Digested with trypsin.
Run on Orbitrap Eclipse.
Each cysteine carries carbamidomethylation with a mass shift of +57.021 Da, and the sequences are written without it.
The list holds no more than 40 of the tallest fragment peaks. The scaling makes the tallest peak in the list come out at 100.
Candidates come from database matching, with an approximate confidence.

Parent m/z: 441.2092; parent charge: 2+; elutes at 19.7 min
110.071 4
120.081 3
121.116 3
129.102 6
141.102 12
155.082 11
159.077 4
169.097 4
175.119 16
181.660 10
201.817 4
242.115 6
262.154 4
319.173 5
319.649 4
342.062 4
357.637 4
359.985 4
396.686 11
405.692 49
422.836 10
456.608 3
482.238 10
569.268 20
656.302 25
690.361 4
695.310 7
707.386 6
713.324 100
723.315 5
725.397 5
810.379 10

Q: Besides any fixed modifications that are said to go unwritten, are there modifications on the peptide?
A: No, none.

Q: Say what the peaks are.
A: y7 (713.324); y8 2+ (405.692); y6 (656.302); y5 (569.268); y1 (175.119); a2 (141.102); internal PG (155.082); y8-H2O 2+ (396.686); y8 (810.379); y4 (482.238); y7-H2O (695.310); internal PGS (242.115); y3 (319.173); b2 (169.097); y2 (262.154); y6-H2O 2+ (319.649)

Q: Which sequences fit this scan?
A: APGSSYGSR
Estimated confidence: 0.99